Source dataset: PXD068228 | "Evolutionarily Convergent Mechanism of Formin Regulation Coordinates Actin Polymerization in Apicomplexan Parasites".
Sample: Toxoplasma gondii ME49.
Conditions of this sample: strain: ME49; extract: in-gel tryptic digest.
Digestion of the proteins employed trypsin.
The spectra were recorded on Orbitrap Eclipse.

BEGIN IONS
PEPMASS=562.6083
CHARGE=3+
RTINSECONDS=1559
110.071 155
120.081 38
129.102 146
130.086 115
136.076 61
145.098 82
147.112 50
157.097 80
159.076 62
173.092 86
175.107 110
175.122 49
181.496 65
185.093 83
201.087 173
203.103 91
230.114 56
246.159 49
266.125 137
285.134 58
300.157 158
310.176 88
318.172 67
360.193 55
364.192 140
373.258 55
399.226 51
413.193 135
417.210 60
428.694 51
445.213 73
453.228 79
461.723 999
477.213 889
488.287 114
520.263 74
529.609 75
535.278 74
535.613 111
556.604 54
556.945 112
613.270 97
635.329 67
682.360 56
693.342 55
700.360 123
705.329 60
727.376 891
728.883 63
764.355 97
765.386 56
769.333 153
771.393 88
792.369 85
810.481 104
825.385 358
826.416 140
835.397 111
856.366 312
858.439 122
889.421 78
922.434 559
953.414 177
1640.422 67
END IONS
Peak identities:
* 175.122 = y1 +R
* 373.258 = y3 +VV
* 488.287 = y4 +D
* 635.329 = y5 +M(+15.99)
* 764.355 = y6 +E
* 835.397 = y7 +A
* 922.434 = y8 +S
* 266.125 = b3 +AGH
* 461.723 = b9++
* 858.439 = y8-CH4SO
* 417.210 = b8-H2O++
* 556.604 = prec-H2O+++
* 535.278 = HIFH internal
* 110.071 = Imm-H
* 120.081 = Imm-F
Leading candidate: AGHIFHTSAEM(+15.99)DVVR - 99%
Mods: oxidation on M11; Molecular formula: C72H112N22O23S; Cleavages seen: 8 of 14; Source protein: Actin-related protein ARP1 (ARP1, A0A125YU22); Measured neutral mass: 1684.803 Da